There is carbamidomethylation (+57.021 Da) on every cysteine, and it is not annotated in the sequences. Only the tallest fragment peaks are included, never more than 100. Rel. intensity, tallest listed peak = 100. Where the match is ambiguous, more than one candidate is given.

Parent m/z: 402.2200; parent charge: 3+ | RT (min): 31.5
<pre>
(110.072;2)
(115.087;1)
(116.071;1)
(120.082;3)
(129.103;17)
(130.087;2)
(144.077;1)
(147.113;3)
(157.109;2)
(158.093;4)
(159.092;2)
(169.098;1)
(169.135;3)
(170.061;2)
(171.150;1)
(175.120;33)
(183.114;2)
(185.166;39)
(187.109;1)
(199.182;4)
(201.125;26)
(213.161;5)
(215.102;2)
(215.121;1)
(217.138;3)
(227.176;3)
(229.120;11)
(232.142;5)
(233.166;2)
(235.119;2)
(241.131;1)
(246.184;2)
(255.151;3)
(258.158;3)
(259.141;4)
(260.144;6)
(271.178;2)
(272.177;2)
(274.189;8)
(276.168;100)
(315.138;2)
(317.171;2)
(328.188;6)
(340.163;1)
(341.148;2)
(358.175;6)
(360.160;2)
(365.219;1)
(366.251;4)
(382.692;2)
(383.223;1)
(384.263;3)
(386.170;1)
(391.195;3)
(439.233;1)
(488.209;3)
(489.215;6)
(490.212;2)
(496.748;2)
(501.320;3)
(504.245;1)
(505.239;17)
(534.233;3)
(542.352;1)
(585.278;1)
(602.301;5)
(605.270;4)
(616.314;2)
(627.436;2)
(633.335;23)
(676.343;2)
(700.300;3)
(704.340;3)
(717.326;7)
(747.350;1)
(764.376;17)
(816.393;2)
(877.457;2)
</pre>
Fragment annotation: 175.12: y1 +R | 276.17: y2 +T | 391.20: y3 +D | 505.24: y4 +N | 633.34: y5 +K | 317.17: y5²⁺ | 764.38: y6 +M | 382.69: y6²⁺ | 877.46: y7 +L | 439.23: y7²⁺ | 496.75: y8²⁺ +D | 213.16: b2 +LV | 328.19: b3 +D | 157.11: y1-H2O | 158.09: y1-NH3 | 258.16: y2-H2O | 259.14: y2-NH3 | 488.21: y4-NH3 | 616.31: y5-NH3 | 747.35: y6-NH3 | 185.17: a2 | 187.11: VD-CO internal | 201.13: DL-CO internal | 215.10: VD internal | 229.12: DL internal | 260.14: MK internal | 358.18: KND internal | 360.16: DLM internal | 489.22: MKND internal
Sequence: LVDLMKNDTR [secure]
PTMs: none; Calculated monoisotopic mass: 1203.6282 Da; Share of listed intensity explained: 72%; Source protein: Phospholipase B1, membrane-associated (PLB1, Q6P1J6); Residues: 487-496; Species: Homo sapiens; Measured neutral mass: 1203.638 Da; Residues the ladder does not order: L1-V2

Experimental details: The material is from Homo sapiens. The enzyme used for digestion was trypsin. Ions fragmented via HCD.